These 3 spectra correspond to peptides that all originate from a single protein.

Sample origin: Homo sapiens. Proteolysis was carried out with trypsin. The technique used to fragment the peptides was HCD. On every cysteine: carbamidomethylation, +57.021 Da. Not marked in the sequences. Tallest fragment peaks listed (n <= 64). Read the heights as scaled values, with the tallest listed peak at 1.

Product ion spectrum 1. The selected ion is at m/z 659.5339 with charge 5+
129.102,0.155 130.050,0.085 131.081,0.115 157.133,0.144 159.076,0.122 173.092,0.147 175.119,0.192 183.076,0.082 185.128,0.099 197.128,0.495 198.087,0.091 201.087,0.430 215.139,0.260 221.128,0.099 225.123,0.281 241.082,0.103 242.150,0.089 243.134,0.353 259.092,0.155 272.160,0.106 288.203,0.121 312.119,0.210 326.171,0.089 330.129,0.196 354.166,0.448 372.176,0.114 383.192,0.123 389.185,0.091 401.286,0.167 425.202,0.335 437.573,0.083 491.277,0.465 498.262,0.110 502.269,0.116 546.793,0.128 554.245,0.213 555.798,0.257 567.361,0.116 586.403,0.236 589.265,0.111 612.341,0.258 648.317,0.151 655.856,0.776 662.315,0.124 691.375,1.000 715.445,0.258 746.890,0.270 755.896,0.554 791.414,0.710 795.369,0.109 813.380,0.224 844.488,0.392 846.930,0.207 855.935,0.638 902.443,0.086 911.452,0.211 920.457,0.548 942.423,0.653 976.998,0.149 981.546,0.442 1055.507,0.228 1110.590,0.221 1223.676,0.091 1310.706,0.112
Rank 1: [-17.0265]-QLEAEKMELQSALEEAEASLEHEEGKILR (99%)
Ions assigned:
SA-CO internal: 131.081
AL-CO internal: 157.133
SA internal: 159.076
EA-CO internal: 173.092
y1: 175.119
EA-H2O internal: 183.076
AL internal: 185.128
a2: 197.128
EA internal: 201.087
LE-CO internal: 215.139
b2: 225.123
EE-H2O internal: 241.082
LQ internal: 242.150
LE internal: 243.134
EE internal: 259.092
SAL internal: 272.160
y2: 288.203
EAE-H2O internal: 312.119
a3: 326.171
EAE internal: 330.129
b3: 354.166
LEE internal: 372.176
EKM internal: 389.185
y3: 401.286
b4: 425.202
y11+++: 437.573
y8++: 491.277
KMEL internal: 502.269
y9-H2O++: 546.793
b5: 554.245
y9++: 555.798
y5: 586.403
y10++: 612.341
y11++: 655.856
b12-H2O++: 662.315
y12++: 691.375
y6: 715.445
y13-H2O++: 746.890
y13++: 755.896
y14++: 791.414
b7-H2O: 795.369
b7: 813.380
y7: 844.488
y15-H2O++: 846.930
y15++: 855.935
y16-H2O++: 911.452
y16++: 920.457
b8: 942.423
y17++: 976.998
y8: 981.546
b9: 1055.507
y9: 1110.590
y10: 1223.676
y11: 1310.706

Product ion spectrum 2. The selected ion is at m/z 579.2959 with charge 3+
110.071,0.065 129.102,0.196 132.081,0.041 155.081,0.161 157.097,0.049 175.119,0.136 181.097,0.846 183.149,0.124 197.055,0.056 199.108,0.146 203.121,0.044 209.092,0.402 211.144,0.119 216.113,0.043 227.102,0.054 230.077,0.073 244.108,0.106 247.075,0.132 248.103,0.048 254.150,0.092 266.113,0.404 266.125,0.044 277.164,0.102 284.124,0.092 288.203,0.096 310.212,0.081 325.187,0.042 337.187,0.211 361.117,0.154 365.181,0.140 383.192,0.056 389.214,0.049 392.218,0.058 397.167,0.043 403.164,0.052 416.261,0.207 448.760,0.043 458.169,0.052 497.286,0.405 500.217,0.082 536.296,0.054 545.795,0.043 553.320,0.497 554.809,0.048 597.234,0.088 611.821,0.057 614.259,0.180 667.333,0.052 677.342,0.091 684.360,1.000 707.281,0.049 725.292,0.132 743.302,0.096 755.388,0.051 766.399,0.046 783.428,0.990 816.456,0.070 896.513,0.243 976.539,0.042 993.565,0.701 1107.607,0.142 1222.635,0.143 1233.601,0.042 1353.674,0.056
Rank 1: [+42.0106]-SPGVMDNPLVMHQLR (99%)
Ions assigned:
H immonium: 110.071
GV-CO internal: 129.102
PG internal: 155.081
GV internal: 157.097
y1: 175.119
PL-CO internal: 183.149
a2: 199.108
b2-H2O: 209.092
PL internal: 211.144
b2: 227.102
DN internal: 230.077
MD internal: 247.075
PGV internal: 254.150
b3-H2O: 266.113
HQ internal: 266.125
y4++: 277.164
b3: 284.124
y2: 288.203
PLV internal: 310.212
NPL internal: 325.187
MDN internal: 361.117
b4-H2O: 365.181
b4: 383.192
y6++: 392.218
MHQ internal: 397.167
GVMD internal: 403.164
y3: 416.261
y7++: 448.760
MDNP internal: 458.169
y8++: 497.286
PGVMD internal: 500.217
y4-NH3: 536.296
y9-NH3++: 545.795
y4: 553.320
y10++: 611.821
PGVMDN internal: 614.259
y5-NH3: 667.333
y11++: 677.342
y5: 684.360
b7-H2O: 725.292
b7: 743.302
y13++: 755.388
y6-NH3: 766.399
y6: 783.428
y7: 896.513
y8-NH3: 976.539
y8: 993.565
y9: 1107.607
y10: 1222.635
y11: 1353.674

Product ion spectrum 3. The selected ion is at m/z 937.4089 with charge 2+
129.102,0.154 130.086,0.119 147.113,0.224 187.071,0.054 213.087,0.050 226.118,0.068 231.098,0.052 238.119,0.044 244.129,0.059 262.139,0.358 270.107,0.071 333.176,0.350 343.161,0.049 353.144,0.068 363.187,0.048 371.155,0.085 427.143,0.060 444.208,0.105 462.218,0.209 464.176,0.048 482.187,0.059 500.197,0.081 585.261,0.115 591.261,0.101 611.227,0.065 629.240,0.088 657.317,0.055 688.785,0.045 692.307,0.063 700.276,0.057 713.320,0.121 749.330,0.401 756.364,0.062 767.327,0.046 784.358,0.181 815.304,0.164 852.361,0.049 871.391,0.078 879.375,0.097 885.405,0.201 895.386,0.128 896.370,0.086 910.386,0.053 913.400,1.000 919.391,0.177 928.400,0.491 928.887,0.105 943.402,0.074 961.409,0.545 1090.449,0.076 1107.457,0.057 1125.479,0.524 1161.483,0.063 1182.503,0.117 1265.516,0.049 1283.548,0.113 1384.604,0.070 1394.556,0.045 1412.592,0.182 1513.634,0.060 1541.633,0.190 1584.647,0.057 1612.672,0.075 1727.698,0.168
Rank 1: [+42.0106]-QREEQAEPDGTEEADK (99%)
Ions assigned:
y1-H2O: 129.102
y1-NH3: 130.086
y1: 147.113
AD internal: 187.071
PD internal: 213.087
TE internal: 231.098
y2-H2O: 244.129
y2: 262.139
PDG internal: 270.107
y3: 333.176
PDGT internal: 371.155
y4-H2O: 444.208
y4: 462.218
PDGTE internal: 500.197
b4: 585.261
y5: 591.261
PDGTEE internal: 629.240
y6: 692.307
b5: 713.320
y7: 749.330
a6: 756.364
b6-NH3: 767.327
b6: 784.358
a7: 885.405
b7-H2O: 895.386
b7-NH3: 896.370
b7: 913.400
precursor-H2O++: 928.400
precursor-NH3++: 928.887
y9-H2O: 943.402
y9: 961.409
y10: 1090.449
b9: 1125.479
y11: 1161.483
b10: 1182.503
b11: 1283.548
a12: 1384.604
b12: 1412.592
a13: 1513.634
b13: 1541.633
b14: 1612.672
b15: 1727.698

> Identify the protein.
Myosin-7 (MYH7, P12883).